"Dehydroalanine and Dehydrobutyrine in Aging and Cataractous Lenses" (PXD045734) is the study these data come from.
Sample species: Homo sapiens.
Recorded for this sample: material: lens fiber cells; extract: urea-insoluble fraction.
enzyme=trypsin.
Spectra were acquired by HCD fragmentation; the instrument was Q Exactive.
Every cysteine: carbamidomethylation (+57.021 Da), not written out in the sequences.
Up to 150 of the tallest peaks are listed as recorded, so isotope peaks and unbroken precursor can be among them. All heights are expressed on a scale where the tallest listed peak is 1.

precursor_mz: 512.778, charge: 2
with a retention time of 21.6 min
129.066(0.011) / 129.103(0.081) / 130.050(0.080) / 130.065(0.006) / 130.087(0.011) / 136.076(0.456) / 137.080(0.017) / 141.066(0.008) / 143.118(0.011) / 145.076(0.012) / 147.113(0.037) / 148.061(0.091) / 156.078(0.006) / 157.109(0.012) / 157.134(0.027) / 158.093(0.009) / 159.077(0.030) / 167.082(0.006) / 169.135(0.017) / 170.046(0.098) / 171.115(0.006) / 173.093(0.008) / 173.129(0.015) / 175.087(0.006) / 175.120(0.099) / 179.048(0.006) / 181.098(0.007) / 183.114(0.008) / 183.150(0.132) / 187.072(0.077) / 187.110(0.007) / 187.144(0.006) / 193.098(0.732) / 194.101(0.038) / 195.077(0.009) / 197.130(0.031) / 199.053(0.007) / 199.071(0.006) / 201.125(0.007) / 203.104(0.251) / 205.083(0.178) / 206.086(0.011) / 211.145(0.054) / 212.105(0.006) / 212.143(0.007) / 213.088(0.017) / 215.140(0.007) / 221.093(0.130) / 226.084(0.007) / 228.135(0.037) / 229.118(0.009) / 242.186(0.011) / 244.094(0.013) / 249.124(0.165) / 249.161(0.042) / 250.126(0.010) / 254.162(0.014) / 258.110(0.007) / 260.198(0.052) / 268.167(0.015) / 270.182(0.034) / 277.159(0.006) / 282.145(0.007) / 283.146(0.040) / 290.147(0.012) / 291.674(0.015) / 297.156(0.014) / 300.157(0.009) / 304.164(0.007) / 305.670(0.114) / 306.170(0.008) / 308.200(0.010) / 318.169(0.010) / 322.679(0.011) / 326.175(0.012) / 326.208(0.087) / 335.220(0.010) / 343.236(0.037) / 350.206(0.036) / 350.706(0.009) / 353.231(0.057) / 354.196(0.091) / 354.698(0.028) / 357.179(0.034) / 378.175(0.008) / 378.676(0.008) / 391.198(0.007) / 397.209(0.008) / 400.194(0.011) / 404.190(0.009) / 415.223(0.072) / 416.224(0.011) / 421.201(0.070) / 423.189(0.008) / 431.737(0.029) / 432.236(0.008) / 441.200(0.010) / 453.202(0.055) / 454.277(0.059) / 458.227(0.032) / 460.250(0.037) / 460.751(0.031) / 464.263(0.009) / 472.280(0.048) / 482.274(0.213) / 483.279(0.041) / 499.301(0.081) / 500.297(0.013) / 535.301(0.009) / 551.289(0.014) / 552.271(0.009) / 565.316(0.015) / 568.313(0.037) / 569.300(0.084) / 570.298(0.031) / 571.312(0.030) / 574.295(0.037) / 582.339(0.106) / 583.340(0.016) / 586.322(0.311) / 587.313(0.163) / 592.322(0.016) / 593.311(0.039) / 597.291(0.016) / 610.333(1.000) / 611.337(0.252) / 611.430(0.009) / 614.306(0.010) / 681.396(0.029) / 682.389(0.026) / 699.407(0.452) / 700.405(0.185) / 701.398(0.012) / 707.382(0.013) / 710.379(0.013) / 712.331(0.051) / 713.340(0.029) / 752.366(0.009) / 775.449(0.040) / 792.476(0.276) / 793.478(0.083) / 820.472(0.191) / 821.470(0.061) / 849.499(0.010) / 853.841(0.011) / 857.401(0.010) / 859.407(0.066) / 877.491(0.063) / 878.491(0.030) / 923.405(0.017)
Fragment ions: 130.050 [y1-H2O]; 148.061 [y1]; 187.072 [y2-H2O]; 205.083 [y2]; 206.086 [y2 13C]; 254.162 [b2]; 268.167 [PLG internal]; 297.156 [b5-NH3++]; 300.157 [y3-H2O]; 305.670 [b5++]; 306.170 [b5++ 13C]; 318.169 [y3]; 326.175 [PVE internal]; 335.220 [b3-H2O]; 353.231 [b3]; 354.196 [b6++]; 354.698 [b6++ 13C]; 357.179 [VEQ internal]; 397.209 [y4-H2O]; 415.223 [y4]; 416.224 [y4 13C]; 454.277 [a4]; 464.263 [b4-H2O]; 482.274 [b4]; 483.279 [b4 13C]; 551.289 [PVEQP internal]; 582.339 [a5]; 583.340 [a5 13C]; 592.322 [b5-H2O]; 593.311 [b5-NH3]; 610.333 [b5]; 611.337 [b5 13C]; 707.382 [b6]; 792.476 [a7]; 793.478 [a7 13C]; 820.472 [b7]; 821.470 [b7 13C]; 849.499 [a8]; 877.491 [b8]; 878.491 [b8 13C]
Putative peptide: RPVEQPLGE
Assignment confidence: 0.99
Calculated monoisotopic mass: 1023.5349 Da | Share of listed intensity explained: 39% | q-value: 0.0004 | From protein: Gap junction alpha-8 protein (GJA8, P48165) | Protein positions: 238-246 | Residues the ladder does not order: R1-P2